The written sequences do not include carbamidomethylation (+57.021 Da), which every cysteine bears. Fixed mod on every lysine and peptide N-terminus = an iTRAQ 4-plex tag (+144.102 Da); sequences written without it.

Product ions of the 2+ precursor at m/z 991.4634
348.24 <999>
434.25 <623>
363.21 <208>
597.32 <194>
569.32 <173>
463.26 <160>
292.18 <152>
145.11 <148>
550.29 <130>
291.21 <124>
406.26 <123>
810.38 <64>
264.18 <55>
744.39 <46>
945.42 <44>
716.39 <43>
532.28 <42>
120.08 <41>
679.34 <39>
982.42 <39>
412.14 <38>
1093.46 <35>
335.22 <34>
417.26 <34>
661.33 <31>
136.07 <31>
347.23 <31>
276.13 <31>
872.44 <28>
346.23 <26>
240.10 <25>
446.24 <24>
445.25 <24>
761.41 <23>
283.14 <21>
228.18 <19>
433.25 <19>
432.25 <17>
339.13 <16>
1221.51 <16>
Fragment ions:
291.21  y1 +K
348.24  y2 +G
463.26  y3 +N[+0.9840]
550.29  y4 +S
679.34  y5 +E
810.38  y6 +M
982.42  y8 +GD
292.18  b1 +F
363.21  b2 +A
434.25  b3 +A
597.32  b4 +Y
744.39  b5 +F
872.44  b6 +Q
445.25  y3-H2O
446.24  y3-NH3
532.28  y4-H2O
661.33  y5-H2O
1093.46  y9-NH3
1221.51  y10-NH3
264.18  a1
335.22  a2
406.26  a3
569.32  a4
716.39  a5
276.13  int FQ
120.08  imm(F)
136.07  imm(Y)
145.11  intact tag
Proposed sequence: FAAYFQQGDMESN[+0.9840]GK (0.99)
Modifications: deamidation on N13 | Molecular formula: C82[13C]6H128N20[15N]2O28S | Precursor mass error: -0.4 ppm | Matched intensity: 92% | Protein: Glucose-6-phosphate isomerase (Gpi, P06745) | Location: 348-362 | Organism: Mus musculus | Observed mass: 1980.912 Da

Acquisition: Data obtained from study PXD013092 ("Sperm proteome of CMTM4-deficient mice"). The origin of the sample is Mus musculus. Experimental condition: material: sperm; itraq mix: Cmtm4 knockout and wild type. Proteins were subjected to digestion with trypsin. Instrument | Q Exactive.